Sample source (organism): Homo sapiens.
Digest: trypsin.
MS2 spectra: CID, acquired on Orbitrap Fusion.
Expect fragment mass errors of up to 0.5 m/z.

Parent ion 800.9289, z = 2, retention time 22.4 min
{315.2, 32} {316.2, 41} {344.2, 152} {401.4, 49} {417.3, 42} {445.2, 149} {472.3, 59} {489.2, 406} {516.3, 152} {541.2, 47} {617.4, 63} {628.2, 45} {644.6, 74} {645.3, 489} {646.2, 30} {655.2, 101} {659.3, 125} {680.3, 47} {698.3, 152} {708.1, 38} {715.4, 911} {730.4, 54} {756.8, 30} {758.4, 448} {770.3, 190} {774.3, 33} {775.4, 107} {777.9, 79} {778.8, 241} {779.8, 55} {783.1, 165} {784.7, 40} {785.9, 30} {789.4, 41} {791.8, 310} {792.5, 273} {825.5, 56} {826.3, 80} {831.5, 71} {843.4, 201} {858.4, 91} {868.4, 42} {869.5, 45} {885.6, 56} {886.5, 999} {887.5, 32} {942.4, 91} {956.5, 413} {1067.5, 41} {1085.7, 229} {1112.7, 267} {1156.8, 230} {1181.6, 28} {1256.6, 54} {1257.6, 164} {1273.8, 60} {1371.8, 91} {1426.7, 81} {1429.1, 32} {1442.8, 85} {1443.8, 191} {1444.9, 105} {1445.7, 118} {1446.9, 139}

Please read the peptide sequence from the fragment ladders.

The precursor m/z of 800.9289 at charge 2+ translates to a neutral mass of 1599.843 Da.

The y ladder begins at 19.018 (water plus a proton) and is read from the C-terminus:
y(n) 489.2: +470.2 = tentatively K(+229.16) + L/I, order unknown
y(n) 715.4: +226.2 = tentatively E + P, or L/I + L/I, order unknown
y(n) 843.4: +128.0 = Q
y(n) 956.5: +113.1 = L/I
y(n) 1085.7: +129.2 = E
y(n) 1156.8: +71.1 = A
y(n) 1257.6: +100.8 = T
Gap from the last y ion to MH+: 343.3 = N with the terminal +229.16

The b ladder begins at 1.007 (a proton) and is read from the N-terminus:
b1 344.2: +343.2 = N with the terminal +229.16
b2 445.2: +101.0 = T
b3 516.3: +71.1 = A
b4 645.3: +129.0 = E
b5 758.4: +113.1 = L/I
b6 886.5: +128.1 = Q
b8 1112.7: +226.2 = tentatively E + P, or L/I + L/I, order unknown
b10 1256.6: +143.9 = tentatively G + S, order unknown
b(n) 1426.7: +170.1 = tentatively A + V, or G + L/I, order unknown
Last b ion to whole peptide (MH+, less water): 156.1 = R

What the steps support is [TMT6plex]-NTAELQ<gap 226.2><gap 143.9><gap 170.1>R; they leave the rest open. L is written for L/I.

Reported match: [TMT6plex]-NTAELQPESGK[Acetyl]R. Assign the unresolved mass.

- PE: calculated 226.095, observed 226.2
- SG: calculated 144.053, observed 143.9
- K[Acetyl]: calculated 170.106, observed 170.1
Total: 1599.842 Da calculated, 1599.843 Da from the precursor.

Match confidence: 0.99
Peak labels:
| m/z | ion |
|---|---|
| 316.2 | a1 |
| 344.2 | b1 |
| 417.3 | a2 |
| 445.2 | b2 |
| 472.3 | y4-NH3 |
| 489.2 | y4 |
| 516.3 | b3 |
| 617.4 | a4 |
| 628.2 | b4-NH3 |
| 645.3 | b4 |
| 646.2 | b4 13C |
| 698.3 | y6-NH3 |
| 715.4 | y6 |
| 730.4 | a5 |
| 758.4 | b5 |
| 791.8 | precursor-H2O^2+ |
| 825.5 | y7-H2O |
| 826.3 | y7-NH3 |
| 843.4 | y7 |
| 868.4 | b6-H2O |
| 869.5 | b6-NH3 |
| 886.5 | b6 |
| 887.5 | b6 13C |
| 956.5 | y8 |
| 1067.5 | y9-H2O |
| 1085.7 | y9 |
| 1112.7 | b8 |
| 1156.8 | y10 |
| 1181.6 | b9-H2O |
| 1256.6 | b10 |
| 1257.6 | y11 |
| 1426.7 | b11 |